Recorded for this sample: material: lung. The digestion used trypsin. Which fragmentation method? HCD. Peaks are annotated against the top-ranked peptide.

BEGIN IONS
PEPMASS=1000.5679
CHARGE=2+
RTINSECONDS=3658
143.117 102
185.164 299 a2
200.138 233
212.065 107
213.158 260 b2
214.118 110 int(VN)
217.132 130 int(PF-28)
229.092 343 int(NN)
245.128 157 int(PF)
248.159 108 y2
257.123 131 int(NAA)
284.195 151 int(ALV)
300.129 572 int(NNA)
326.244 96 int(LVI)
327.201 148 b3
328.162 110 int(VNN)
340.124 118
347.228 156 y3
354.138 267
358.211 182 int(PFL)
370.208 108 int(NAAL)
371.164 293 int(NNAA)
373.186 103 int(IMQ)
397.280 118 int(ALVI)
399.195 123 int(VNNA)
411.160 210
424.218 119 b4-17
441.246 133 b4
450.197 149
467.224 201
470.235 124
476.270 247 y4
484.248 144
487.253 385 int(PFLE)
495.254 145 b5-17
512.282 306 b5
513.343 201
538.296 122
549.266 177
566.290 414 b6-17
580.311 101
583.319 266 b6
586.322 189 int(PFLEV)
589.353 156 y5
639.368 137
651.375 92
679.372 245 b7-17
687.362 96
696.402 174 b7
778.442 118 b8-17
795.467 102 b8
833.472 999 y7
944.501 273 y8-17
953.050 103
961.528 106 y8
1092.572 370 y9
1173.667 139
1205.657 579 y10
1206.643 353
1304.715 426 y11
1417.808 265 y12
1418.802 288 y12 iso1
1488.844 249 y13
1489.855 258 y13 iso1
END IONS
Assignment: LVNNAALVIMQPFLEVTK
Chance of being right: 0.99
Modified residues: none
Calculated mass: 1999.1176 Da
Explained intensity: 77%
Backbone bonds with an ion: 14 of 17